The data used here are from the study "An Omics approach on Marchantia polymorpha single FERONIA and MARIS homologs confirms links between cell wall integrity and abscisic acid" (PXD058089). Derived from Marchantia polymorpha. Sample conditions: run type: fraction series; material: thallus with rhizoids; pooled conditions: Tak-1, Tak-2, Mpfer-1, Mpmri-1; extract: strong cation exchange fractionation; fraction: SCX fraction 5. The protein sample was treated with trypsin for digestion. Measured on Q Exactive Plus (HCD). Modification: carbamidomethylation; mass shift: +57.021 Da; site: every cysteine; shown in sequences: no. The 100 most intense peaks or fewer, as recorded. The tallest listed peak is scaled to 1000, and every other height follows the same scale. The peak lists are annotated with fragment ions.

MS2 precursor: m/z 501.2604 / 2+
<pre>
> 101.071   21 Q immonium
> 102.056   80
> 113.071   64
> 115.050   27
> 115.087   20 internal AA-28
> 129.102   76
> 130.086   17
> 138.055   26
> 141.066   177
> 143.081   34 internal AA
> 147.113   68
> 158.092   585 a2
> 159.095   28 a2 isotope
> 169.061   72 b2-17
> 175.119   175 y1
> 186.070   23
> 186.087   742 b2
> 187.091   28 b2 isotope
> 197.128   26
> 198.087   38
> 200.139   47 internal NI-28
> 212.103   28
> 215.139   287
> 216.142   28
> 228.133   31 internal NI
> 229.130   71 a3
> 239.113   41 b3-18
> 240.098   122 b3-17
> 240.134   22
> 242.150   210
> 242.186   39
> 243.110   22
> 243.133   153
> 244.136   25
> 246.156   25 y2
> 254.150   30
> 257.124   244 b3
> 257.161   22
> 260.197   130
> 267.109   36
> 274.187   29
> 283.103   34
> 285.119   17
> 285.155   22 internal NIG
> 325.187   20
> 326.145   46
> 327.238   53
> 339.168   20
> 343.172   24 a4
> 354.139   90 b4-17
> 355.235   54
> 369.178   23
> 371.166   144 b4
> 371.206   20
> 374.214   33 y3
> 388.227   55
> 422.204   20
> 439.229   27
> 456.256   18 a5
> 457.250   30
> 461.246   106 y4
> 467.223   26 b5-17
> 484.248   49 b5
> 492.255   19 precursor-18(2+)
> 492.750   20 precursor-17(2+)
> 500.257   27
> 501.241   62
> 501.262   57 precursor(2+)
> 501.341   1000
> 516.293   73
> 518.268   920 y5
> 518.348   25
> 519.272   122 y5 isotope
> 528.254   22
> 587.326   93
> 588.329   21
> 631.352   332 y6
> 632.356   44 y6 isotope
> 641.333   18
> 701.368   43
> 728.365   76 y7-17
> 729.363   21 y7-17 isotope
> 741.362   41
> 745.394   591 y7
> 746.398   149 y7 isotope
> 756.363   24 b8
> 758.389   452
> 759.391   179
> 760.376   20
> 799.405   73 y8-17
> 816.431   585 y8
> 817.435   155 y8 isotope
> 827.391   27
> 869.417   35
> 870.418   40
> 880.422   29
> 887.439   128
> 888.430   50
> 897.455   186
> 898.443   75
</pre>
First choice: NAANIGSQAR (99%)
PTMs: none | Chemical formula: C39H68N16O15 | Calculated monoisotopic mass: 1000.5050 Da | Error: +1.2 ppm | Explained intensity: 56% | Cleavages seen: 8 of 9 | Measured neutral mass: 1000.506 Da | Order not shown by the fragments: N1-A2